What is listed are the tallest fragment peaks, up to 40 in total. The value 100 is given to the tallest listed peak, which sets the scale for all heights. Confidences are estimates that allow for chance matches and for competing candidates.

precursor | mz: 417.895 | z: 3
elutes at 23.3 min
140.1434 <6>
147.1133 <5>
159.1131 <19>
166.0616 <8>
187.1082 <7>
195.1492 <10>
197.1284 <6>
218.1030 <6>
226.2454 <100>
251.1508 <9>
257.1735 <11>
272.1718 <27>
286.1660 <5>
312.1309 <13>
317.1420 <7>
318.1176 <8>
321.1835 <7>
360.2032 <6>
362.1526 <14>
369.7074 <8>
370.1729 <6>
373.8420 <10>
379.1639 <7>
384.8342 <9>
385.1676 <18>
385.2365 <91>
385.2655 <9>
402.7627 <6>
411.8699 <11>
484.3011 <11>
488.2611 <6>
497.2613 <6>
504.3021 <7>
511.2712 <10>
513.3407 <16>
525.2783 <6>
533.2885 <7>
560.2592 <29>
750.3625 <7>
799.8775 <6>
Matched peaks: 147.1133 y1+ | 159.1131 y3++ | 513.3407 y5+ | 257.1735 y5++ | 533.2885 y9++ | 187.1082 b2+ | 370.1729 b6++ | 484.3011 y9-H3PO4++ | 321.1835 b6-H3PO4++ | 369.7074 b7-H3PO4++ | 504.3021 b10-H3PO4++ | 385.2365 precursor-H3PO4+++
Top hit: SVS(ph)KEKPVIGK [98%]
Mods: phosphorylation on S3
Formula: C52H95N14O19P
Order taken from the database: S1-V2, S3-K6, P7-V8, I9-G10

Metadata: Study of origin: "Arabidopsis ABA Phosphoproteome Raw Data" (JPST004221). Biological source: Arabidopsis thaliana. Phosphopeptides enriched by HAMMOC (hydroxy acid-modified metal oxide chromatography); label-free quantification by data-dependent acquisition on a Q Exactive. Conditions of this sample: strain: Col-0; genotype: wild type; material: root; treatment: abscisic acid (ABA); dose: 50 µM; time: 0 min; extract: phosphopeptide enrichment (HAMMOC). Proteolytic enzyme: trypsin. Mass spectrometer: Q Exactive. Fragmentation method: HCD.